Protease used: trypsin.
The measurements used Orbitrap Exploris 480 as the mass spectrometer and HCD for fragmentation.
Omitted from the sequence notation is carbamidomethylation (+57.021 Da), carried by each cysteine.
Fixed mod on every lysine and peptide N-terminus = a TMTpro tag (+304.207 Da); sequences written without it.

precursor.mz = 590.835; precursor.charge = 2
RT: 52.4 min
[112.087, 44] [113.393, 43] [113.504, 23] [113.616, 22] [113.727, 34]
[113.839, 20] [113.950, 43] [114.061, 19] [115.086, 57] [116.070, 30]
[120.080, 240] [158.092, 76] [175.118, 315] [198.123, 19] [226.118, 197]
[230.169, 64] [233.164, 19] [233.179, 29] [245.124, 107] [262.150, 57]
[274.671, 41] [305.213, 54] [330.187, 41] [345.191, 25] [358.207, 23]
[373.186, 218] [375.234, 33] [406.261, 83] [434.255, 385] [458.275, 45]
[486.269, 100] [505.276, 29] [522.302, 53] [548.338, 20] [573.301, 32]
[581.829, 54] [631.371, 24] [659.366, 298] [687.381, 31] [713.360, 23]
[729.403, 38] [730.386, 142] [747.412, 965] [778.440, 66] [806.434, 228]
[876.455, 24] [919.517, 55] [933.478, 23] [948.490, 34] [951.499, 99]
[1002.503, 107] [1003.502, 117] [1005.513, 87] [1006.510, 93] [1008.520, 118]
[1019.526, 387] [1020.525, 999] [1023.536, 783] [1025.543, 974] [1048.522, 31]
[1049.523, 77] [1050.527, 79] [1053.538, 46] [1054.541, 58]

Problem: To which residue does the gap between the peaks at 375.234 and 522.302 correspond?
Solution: Measured gap 147.068 versus residue mass 147.068: a match to phenylalanine (F).

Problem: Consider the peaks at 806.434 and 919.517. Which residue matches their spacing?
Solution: They sit 113.083 apart, and that matches leucine or isoleucine (L/I) (residue mass 113.084).

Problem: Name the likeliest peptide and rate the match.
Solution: Q(+0.98)PQFISR 99%

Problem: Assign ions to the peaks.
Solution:
112.087  Imm-R-17
120.080  Imm-F
158.092  y1-17
175.118  y1
245.124  y2-17
262.150  y2
305.213  intact tag
358.207  y3-17
373.186  internal-PQF
375.234  y3
406.261  a1
434.255  b1
486.269  internal-PQFI
505.276  y4-17
522.302  y4
573.301  internal-PQFIS
581.829  p-18^2
631.371  a3
659.366  b3
729.403  y6-18
730.386  y6-17
747.412  y6
778.440  a4
806.434  b4
919.517  b5